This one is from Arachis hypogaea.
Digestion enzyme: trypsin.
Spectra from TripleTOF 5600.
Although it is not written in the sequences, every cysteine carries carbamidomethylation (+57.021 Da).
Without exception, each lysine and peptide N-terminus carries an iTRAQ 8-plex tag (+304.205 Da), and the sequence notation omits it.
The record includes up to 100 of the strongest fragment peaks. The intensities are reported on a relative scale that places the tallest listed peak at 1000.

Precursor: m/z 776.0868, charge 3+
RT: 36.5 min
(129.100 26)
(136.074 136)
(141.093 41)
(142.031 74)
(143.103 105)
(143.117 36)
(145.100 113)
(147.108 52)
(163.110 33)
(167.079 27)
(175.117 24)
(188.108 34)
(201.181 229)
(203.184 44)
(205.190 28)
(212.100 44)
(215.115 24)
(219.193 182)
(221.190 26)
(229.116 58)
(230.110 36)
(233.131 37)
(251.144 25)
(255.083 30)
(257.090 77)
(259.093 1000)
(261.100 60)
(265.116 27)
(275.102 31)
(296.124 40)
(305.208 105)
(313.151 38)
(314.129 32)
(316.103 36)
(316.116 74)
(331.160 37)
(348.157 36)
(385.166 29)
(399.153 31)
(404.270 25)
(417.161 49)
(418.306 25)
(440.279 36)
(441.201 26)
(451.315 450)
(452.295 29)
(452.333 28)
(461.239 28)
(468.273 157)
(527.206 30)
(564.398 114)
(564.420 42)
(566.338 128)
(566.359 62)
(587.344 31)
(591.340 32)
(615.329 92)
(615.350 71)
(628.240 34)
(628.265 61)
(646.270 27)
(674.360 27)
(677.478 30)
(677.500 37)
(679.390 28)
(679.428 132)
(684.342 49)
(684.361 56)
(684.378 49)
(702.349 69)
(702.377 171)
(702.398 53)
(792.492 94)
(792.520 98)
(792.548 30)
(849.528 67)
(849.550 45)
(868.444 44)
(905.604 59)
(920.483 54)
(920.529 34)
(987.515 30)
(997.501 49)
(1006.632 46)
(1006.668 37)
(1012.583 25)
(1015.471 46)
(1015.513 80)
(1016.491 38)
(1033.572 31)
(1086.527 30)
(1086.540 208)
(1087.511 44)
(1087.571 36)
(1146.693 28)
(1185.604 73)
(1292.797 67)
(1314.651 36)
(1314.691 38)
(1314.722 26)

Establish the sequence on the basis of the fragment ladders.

The precursor ion (m/z 776.0868, charge 3+) has a neutral mass of 2325.239 Da.

The y ions, taken from the C-terminus, build up from water plus a proton (19.018):
y1 451.315: +432.297 = K(+304.21)
y2 566.338: +115.023 = D
y3 679.428: +113.090 = L/I
y4 792.520: +113.092 = L/I
y5 849.528: +57.008 = G
y6 1012.583: +163.055 = Y
Step from the final y ion to the whole peptide (MH+): 1313.66 = a gap, left open

The b series goes from the N-terminus, and its starting value is a proton (1.007):
b1 468.273: +467.266 = Y with the terminal +304.21
b2 615.350: +147.077 = F
b3 702.377: +87.027 = S
b 1015.513: +313.136 = a gap, left open
b 1086.540: +71.027 = A
b 1185.604: +99.064 = V
b 1314.651: +129.047 = E

So far the sequence reads YFS[313.136 Da]AVEYGLLDK, with masses in place of the unread parts. Read L as L or I.

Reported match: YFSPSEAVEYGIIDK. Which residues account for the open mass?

PSE accounts for the 313.136 gap (calc. 313.127).
Whole peptide: calculated 2325.235 Da, measured 2325.239.

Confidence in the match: secure
Annotation: y1+ at 451.315 | b7+ at 1086.540 | b3+ at 702.377 | b1+ at 468.273 | imm. Y at 136.074 | y3+ at 679.428 | y2+ at 566.338 | y4+ at 792.520 | b6+ at 1015.513 | b8+ at 1185.604 | b2+ at 615.350 | y5+ at 849.528 | b3-H2O+ at 684.361 | b6-H2O+ at 997.501 | b5-H2O+ at 868.444 | b9+ at 1314.651 | a1+ at 440.279 | a2+ at 587.344 | y6+ at 1012.583